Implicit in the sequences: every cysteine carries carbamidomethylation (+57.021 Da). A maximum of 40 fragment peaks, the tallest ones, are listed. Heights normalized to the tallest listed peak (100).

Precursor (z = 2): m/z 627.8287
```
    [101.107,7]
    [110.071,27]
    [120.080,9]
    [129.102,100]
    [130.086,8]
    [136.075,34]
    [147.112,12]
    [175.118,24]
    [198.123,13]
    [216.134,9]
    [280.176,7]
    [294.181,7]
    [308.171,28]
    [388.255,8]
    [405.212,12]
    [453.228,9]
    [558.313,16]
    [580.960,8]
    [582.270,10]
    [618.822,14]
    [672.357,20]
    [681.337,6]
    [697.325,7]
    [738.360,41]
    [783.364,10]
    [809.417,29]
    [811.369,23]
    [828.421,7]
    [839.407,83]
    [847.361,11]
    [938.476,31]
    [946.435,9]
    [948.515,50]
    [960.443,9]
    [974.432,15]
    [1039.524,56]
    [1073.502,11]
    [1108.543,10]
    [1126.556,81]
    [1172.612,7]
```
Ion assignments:
m/z 175.118: y1
m/z 453.228: y3
m/z 582.270: y4
m/z 681.337: y5
m/z 738.360: y6
m/z 839.407: y7
m/z 938.476: y8
m/z 1039.524: y9
m/z 1126.556: y10
m/z 216.134: b2
m/z 1108.543: y10-H2O
m/z 198.123: b2-H2O
m/z 101.107: a1
m/z 618.822: precursor-H2O++
m/z 120.080: Imm-F
Candidates: {"KSTVTGVEMFR": "firm"}
Mods: none
Precursor error: -0.8 ppm
Share of listed intensity explained: 46%
Bonds covered: 9 of 10
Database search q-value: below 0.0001
Measured neutral mass: 1253.643 Da
Order not fixed by the main ion series: M9-F10

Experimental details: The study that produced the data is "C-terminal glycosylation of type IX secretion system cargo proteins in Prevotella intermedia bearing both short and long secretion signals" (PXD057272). The biological material was derived from Prevotella intermedia ATCC 25611 = DSM 20706. Sample details: strain: ATCC 25611; medium: brain-heart infusion and tryptic soy broth with hemin, vitamin K and cysteine; time: 24 h growth. Enzymatic digestion was performed using trypsin. Instrument used: Orbitrap Fusion Lumos.